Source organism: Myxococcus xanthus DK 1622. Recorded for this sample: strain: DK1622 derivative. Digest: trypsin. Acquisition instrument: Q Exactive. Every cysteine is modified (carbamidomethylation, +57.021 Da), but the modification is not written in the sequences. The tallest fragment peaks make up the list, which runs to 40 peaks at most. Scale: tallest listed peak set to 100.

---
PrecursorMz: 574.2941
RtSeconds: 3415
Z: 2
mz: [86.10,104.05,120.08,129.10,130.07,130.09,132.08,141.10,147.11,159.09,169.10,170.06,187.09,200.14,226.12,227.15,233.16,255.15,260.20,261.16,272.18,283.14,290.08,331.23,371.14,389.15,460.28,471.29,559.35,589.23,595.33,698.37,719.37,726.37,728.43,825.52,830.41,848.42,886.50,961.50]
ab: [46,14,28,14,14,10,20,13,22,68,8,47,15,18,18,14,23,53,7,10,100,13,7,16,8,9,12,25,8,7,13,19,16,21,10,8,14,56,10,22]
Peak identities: 272.18 [a2], 159.09 [imm(W)], 848.42 [y7], 86.10 [imm(L/I)], 147.11 [y1], 961.50 [y8], 331.23 [y3], 719.37 [y6], 129.10 [y1-H2O], 830.41 [y7-H2O], 460.28 [y4], 130.09 [y1-NH3], 389.15 [ECV internal], 559.35 [y5], 371.14 [ECV-H2O internal], 260.20 [y2], 290.08 [EC internal]
Candidate: WIECVEALK
Reliability: almost certain, 99%
Modifications: only the fixed ones; Formula: C52H82N12O15S; Cleavages seen: 8 of 8; Neutral mass: 1146.574 Da; Order taken from the database: none
Likely co-fragmented peptide: VRPAGGGMPAGALLPQVK, charge 3, m/z 573.66; its peaks: 471.29 [y4], 595.33 [b7], 726.37 [b8], 825.52 [y8]